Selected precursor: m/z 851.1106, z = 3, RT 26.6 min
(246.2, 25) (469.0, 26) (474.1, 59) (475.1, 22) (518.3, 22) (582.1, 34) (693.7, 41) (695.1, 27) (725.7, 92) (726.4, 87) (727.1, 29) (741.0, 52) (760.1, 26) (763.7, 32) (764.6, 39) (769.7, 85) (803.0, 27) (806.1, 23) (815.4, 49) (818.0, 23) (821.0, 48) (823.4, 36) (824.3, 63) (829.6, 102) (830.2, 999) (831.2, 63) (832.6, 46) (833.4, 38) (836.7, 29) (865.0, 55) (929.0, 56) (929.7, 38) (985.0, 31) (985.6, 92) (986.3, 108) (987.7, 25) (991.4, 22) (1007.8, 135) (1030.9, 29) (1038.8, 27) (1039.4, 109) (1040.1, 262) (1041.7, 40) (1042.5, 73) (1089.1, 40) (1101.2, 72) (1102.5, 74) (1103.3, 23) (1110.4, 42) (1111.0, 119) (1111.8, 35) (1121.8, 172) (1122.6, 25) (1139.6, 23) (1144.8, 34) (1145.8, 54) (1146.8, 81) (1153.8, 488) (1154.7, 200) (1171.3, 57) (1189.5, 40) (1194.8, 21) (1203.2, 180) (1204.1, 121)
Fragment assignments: 246.2 is y2+ | 474.1 is y4+ | 760.1 is y7+ | 725.7 is y13++ | 865.0 is y15++ | 929.0 is y16++ | 985.6 is y17++ | 1111.0 is y19++ | 469.0 is b4+ | 582.1 is b5+ | 986.3 is b8+ | 1039.4 is b18++ | 1089.1 is b19++ | 1153.8 is b20++ | 1203.2 is b21++ | 475.1 is y4+ isotope
Match: M(ox)LAHLLKYDTTQGRFNGDVEVK (99%)
Calculated mass: 2550.2901 Da; Precursor error: +7.8 ppm; Bond coverage: 12 of 21; Species: Trichococcus patagoniensis; Neutral mass: 2550.310 Da; Order not fixed by the main ion series: M1-A3, T10-F15, N16-D18

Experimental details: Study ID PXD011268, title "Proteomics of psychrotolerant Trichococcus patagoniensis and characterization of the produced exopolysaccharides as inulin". Taxonomy: Trichococcus patagoniensis. Conditions of this sample: strain: DSM 18806T; material: cells; treatment: growth at 0 °C; extract: French press lysate, in-gel tryptic digest; fraction: gel slice c. Cleavage enzyme: trypsin. Note that the data were acquired on LTQ Orbitrap with CID fragmentation. Expect fragment mass errors of up to 0.5 m/z.